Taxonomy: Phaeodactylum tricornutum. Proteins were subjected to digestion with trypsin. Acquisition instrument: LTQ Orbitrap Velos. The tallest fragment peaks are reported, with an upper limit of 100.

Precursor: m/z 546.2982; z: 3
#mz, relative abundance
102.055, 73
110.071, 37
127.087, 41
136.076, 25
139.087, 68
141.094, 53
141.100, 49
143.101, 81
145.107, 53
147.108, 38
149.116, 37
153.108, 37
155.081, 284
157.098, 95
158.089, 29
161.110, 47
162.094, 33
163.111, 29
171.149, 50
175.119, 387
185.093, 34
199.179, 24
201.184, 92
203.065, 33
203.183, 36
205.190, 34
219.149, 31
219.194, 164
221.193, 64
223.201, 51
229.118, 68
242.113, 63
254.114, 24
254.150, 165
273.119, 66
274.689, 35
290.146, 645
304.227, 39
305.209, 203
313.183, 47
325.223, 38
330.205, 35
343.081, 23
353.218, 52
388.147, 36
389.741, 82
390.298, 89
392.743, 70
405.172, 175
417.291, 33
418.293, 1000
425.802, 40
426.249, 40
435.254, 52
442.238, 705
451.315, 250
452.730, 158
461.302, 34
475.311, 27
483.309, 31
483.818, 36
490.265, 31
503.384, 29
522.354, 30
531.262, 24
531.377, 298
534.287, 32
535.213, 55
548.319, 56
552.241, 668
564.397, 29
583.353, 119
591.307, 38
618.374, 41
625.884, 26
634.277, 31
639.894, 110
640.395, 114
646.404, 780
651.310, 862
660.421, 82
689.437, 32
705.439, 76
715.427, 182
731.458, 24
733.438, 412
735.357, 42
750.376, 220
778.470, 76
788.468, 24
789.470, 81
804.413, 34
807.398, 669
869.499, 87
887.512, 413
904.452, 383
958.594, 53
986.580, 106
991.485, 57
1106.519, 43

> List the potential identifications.
(itraq8)-LLDSPGVVFDDR
Confidence: confident, 99%

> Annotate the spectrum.
y1+ (175.119), y2+ (290.146), y3+ (405.172), y4+ (552.241), y5+ (651.310), y6+ (750.376), y7+ (807.398), y8+ (904.452), y8++ (452.730), y9+ (991.485), y10+ (1106.519), b1+ (418.293), b2+ (531.377), b3+ (646.404), b4+ (733.438), b6+ (887.512), b7+ (986.580), y2-NH3+ (273.119), y3-NH3+ (388.147), y4-NH3+ (535.213), y5-NH3+ (634.277), b4-H2O+ (715.427), b6-H2O+ (869.499), a1+ (390.298), a2+ (503.384), a4+ (705.439), internal PG-CO (127.087), internal PG (155.081), internal GV (157.098), internal SP (185.093), internal DS (203.065), internal LD (229.118), internal SPG (242.113), internal PGV (254.150), internal PGVV (353.218)

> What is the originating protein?
CP-type G domain-containing protein (PHATRDRAFT_2182, B7FSQ2), residues 257 to 268.

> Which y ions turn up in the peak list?
y1, y2, y3, y4, y5, y6, y7, y8, y9 and y10.

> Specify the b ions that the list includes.
b1, b2, b3, b4, b6 and b7.